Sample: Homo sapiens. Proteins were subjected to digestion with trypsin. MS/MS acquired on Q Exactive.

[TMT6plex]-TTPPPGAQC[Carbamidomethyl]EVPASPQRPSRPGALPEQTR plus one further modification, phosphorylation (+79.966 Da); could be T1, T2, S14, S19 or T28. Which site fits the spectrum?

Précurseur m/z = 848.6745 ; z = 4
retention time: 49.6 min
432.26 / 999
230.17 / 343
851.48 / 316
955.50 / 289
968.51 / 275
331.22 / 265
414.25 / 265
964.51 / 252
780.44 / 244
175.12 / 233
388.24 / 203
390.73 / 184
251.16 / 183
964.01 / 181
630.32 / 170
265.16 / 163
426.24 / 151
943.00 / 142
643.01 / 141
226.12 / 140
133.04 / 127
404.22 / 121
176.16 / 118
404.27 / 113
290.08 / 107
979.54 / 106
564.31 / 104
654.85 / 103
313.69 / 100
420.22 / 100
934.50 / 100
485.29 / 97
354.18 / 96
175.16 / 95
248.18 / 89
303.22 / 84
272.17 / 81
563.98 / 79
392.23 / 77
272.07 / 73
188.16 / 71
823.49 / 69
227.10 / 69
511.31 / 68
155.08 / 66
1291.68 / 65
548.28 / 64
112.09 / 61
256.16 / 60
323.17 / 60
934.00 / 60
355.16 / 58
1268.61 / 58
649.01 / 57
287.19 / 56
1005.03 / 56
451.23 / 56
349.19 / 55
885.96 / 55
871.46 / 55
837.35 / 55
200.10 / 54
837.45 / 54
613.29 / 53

The modification lies on S14, hence [TMT6plex]-TTPPPGAQC[Carbamidomethyl]EVPAS[Phospho]PQRPSRPGALPEQTR. Localization to S14 is in line with y15³⁺ at 563.98 and y12²⁺ at 654.85; localization to S19 is not. The ion evidence from b2 at 432.26, b6 at 780.44 and b7 at 851.48 matches a modified S14 and not a modification on T2. b1 at 331.22, b2 at 432.26 and b7 at 851.48 can be explained by S14 but not by T1.

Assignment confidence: secure, 98%
Ion assignments: 175.12 = y1; 404.22 = y3; 630.32 = y5; 871.46 = y8; 968.51 = y9; 654.85 = y12²⁺; 563.98 = y15³⁺; 331.22 = b1; 432.26 = b2; 780.44 = b6; 851.48 = b7; 979.54 = b8; 1268.61 = b10; 613.29 = y5-NH3; 1291.68 = y12-NH3; 964.01 = y18-H3PO4²⁺; 414.25 = b2-H2O; 511.31 = b3-H2O; 303.22 = a1; 404.27 = a2; 823.49 = a7; 155.08 = internal PG; 200.10 = internal AQ; 226.12 = internal PQ; 227.10 = internal PE; 272.07 = internal C[Carbamidomethyl]E-H2O; 290.08 = internal C[Carbamidomethyl]E; 323.17 = internal PPGA; 349.19 = internal PPPG; 354.18 = internal PGAQ; 355.16 = internal PEQ; 420.22 = internal PPPGA; 451.23 = internal PPGAQ; 548.28 = internal PPPGAQ; 112.09 = Imm-R-NH3; 133.04 = Imm-C(cam); 230.17 = tag ion; 564.31 = y15³⁺ M+1; 964.51 = y18-H3PO4²⁺ M+1